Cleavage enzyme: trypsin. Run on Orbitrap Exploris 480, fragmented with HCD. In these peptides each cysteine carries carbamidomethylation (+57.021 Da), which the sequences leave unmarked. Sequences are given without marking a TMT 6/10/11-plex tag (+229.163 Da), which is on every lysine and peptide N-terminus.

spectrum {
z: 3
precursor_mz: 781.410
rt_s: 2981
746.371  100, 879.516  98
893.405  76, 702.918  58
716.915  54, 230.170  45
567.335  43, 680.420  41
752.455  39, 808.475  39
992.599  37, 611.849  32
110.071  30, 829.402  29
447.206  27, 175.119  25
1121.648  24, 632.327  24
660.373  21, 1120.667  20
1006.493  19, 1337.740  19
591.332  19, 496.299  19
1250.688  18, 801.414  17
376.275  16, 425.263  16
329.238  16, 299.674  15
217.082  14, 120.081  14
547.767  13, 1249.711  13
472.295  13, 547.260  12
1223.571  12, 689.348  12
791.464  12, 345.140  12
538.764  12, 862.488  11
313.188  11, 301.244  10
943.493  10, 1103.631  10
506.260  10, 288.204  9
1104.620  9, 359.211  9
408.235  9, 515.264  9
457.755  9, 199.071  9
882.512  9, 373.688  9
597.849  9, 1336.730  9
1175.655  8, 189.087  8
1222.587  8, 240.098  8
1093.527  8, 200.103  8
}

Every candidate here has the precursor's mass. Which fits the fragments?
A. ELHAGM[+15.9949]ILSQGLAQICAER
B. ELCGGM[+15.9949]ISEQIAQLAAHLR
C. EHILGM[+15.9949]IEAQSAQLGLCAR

Select B (ELCGGM[+15.9949]ISEQIAQLAAHLR).

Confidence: 99%
Fragment annotation: 110.071 immonium H | 175.119 y1 | 189.087 int(SE-CO) | 199.071 int(SE-H2O) | 200.103 int(AQ) | 217.082 int(SE) | 230.170 tag ion | 288.204 y2 | 313.188 int(QIA) | 345.140 int(SEQ) | 359.211 b1 | 408.235 y3-NH3 | 425.263 y3 | 472.295 b2 | 496.299 y4 | 567.335 y5 | 632.327 b3 | 680.420 y6 | 689.348 b4 | 746.371 b5 | 808.475 y7 | 829.402 b6-CH4SO | 862.488 y8-NH3 | 879.516 y8 | 893.405 b6 | 992.599 y9 | 1006.493 b7 | 1093.527 b8 | 1103.631 y10-NH3 | 1120.667 y10 | 1249.711 y11 | 1336.730 y12